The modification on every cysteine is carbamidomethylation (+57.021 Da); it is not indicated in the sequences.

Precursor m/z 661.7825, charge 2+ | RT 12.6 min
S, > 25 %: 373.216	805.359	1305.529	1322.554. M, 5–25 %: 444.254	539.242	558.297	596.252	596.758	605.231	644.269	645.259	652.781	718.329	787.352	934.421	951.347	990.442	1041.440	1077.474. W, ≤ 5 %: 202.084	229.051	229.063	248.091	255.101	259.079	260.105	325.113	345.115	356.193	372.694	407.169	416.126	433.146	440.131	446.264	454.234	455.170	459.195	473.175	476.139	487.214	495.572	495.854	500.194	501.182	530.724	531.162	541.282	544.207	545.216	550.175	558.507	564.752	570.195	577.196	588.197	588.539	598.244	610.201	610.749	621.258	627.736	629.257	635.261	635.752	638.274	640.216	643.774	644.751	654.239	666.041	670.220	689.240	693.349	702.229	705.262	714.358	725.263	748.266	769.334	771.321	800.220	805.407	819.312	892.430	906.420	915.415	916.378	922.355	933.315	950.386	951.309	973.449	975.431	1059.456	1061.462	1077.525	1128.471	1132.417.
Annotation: 373.216 y3+ +PTR, 444.254 y4+ +A, 558.297 y5+ +N, 718.329 y6+ +C, 805.359 y7+ +S, 990.442 y9+ +GQ, 1077.474 y10+ +S, 539.242 y10++, 596.252 y11++ +N, 605.231 b6+, 356.193 y3-NH3+, 541.282 y5-NH3+, 787.352 y7-H2O+, 915.415 y8-H2O+, 916.378 y8-NH3+, 487.214 y9-NH3++, 1059.456 y10-H2O+, 530.724 y10-NH3++, 229.063 b2-NH3+, 500.194 b5-H2O+, 501.182 b5-NH3+, 588.197 b6-NH3+, 933.315 b9-NH3+, 652.781 precursor-H2O++, 1322.554 precursor+, 433.146 int GQSC, 596.758 y11++ iso1
Best candidate: MNSGQSCNAPTR 99%
Chemical formula: C49H83N19O20S2 | Calculated mass: 1321.5503 Da | Mass error: +0.1 ppm | Bond coverage: 8 of 11 | Residues the ladder does not order: G4-Q5, P10-R12

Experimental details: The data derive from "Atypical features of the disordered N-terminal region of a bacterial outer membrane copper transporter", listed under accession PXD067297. The sample was taken from Caulobacter vibrioides NA1000. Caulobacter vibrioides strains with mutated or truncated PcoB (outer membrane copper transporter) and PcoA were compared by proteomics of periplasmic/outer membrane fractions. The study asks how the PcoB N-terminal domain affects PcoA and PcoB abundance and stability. The sample: strain: NA1000; medium: PYE. Peptides were produced with trypsin as the protease. The mass spectrometer used for acquisition was timsTOF Pro.